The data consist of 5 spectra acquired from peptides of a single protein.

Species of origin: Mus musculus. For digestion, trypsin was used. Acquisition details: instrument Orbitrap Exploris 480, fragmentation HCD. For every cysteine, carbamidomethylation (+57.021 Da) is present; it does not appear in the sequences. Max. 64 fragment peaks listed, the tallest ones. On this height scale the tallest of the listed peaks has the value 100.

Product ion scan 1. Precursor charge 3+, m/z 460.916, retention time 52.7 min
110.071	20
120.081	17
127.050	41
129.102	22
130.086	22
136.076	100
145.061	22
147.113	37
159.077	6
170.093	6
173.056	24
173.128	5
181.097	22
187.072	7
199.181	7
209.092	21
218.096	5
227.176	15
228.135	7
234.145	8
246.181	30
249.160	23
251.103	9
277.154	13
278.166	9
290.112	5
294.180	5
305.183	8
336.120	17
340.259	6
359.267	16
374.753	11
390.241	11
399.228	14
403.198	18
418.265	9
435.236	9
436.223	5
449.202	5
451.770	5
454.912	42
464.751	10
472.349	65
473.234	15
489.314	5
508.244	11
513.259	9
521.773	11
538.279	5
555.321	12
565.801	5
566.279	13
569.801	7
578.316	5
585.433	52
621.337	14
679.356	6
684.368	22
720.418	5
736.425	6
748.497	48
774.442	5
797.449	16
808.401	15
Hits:
1) QPLNMLEHLASK: 99%
Matched peaks: precursor-H2O³⁺ 454.912 | y1 147.113 | y1-NH3 130.086 | y6 684.368 | y1-H2O 129.102 | b2-NH3 209.092 | immonium H 110.071 | y7 797.449 | b7-H2O 808.401 | b8-H2O²⁺ 473.234 | y7²⁺ 399.228 | b5-H2O 566.279 | y5 555.321 | y9²⁺ 521.773 | y8²⁺ 464.751 | y4 418.265 | b4-H2O 435.236 | y5²⁺ 278.166 | y9-NH3²⁺ 513.259 | y2 234.145 | y3 305.183 | y10-NH3²⁺ 569.801 | b6-H2O 679.356 | y10²⁺ 578.316 | b4-NH3 436.223

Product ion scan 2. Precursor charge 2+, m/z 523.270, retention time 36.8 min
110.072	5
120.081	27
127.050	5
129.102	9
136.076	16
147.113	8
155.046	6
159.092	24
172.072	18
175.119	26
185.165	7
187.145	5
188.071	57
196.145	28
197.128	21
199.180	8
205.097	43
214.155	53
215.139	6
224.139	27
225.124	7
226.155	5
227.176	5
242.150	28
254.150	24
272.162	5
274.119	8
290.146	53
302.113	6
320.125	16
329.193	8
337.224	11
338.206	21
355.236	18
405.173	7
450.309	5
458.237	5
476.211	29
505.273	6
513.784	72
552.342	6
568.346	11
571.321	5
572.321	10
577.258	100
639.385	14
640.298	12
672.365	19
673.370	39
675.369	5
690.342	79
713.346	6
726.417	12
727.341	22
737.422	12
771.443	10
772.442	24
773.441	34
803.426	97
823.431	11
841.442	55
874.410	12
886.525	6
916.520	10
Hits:
1) KPGVSVASDW: 99%
Matched peaks: y5 577.258 | b9 841.442 | y1 205.097 | immonium W 159.092 | PGV internal 254.150 | y2 320.125 | b7 639.385 | b8 726.417 | b6 568.346 | b9-H2O 823.431 | y2-H2O 302.113 | b2 226.155

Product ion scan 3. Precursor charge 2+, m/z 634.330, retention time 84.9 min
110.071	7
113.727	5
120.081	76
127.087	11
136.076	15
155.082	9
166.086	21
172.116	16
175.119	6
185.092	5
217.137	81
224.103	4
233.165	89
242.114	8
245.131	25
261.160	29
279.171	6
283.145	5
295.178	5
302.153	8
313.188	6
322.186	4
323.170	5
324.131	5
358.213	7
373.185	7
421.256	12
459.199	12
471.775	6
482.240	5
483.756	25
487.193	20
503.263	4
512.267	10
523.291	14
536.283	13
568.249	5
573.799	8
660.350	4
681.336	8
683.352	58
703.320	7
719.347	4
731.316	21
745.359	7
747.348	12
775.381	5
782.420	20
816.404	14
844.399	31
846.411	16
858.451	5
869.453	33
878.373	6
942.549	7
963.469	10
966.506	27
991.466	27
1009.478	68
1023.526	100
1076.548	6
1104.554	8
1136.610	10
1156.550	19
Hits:
1) MLGPSVFDVFR: 99%
Matched peaks: y9 1023.526 | a2 217.137 | immonium F 120.081 | y5 683.352 | y7 869.453 | y8 966.506 | y8²⁺ 483.756 | b2 245.131 | y6 782.420 | y4 536.283 | y3 421.256 | GP-CO internal 127.087 | y10 1136.610 | y9²⁺ 512.267 | GP internal 155.082 | b3 302.153 | GPS internal 242.114 | y1 175.119 | PS internal 185.092 | y2 322.186 | GPS-H2O internal 224.103 | y9-H2O²⁺ 503.263

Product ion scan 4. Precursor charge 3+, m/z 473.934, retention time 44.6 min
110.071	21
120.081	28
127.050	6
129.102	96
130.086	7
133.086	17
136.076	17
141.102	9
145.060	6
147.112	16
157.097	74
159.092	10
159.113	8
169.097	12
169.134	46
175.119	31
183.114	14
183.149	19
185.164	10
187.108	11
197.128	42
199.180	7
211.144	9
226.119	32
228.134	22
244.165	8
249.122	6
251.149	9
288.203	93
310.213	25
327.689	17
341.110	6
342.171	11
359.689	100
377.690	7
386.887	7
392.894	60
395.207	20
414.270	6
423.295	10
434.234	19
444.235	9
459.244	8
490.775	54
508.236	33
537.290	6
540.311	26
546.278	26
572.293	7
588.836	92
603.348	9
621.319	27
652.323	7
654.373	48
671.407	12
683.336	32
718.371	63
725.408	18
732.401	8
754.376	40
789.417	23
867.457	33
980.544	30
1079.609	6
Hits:
1) GSVPVLLAHSFHR: 99%
Matched peaks: y10²⁺ 588.836 | y10³⁺ 392.894 | y8²⁺ 490.775 | y6 754.376 | y7 867.457 | y5 683.336 | b3-H2O 226.119 | y1 175.119 | y8 980.544 | immonium F 120.081 | y9²⁺ 540.311 | y4 546.278 | PVL internal 310.213 | immonium H 110.071 | y7²⁺ 434.234 | y5²⁺ 342.171 | PVLL internal 423.295 | y3 459.244 | y6²⁺ 377.690 | b2 145.060 | y9 1079.609 | b2-H2O 127.050

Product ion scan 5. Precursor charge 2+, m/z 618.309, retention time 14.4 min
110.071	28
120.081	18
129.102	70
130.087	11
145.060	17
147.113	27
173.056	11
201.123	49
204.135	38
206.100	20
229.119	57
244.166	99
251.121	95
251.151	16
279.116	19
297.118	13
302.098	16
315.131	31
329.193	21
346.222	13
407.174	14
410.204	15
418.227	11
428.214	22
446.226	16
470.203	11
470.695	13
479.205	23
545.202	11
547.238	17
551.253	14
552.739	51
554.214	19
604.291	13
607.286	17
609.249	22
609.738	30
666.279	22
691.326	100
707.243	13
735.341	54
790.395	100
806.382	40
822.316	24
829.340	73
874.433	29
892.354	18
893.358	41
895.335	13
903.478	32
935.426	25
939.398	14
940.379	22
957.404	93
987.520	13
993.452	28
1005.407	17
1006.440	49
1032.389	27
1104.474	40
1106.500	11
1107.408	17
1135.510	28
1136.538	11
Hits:
1) SGSTLVSSSADPK: 99%
Matched peaks: y7 691.326 | y8 790.395 | y2 244.166 | y1-H2O 129.102 | b9 806.382 | y9 903.478 | b4-H2O 315.131 | y1 147.113 | b5-H2O 428.214 | b2 145.060 | b5 446.226 | y6 604.291 | y1-NH3 130.087 | a5 418.227

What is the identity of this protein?
Neutral alpha-glucosidase AB (Ganab, Q8BHN3).

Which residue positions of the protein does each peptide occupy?
GSVPVLLAHSFHR (297-309), MLGPSVFDVFR (367-377), QPLNMLEHLASK (448-459), SGSTLVSSSADPK (868-880), KPGVSVASDW (930-939).

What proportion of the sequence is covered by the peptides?
They cover 6% of the protein, 59 of its 944 residues.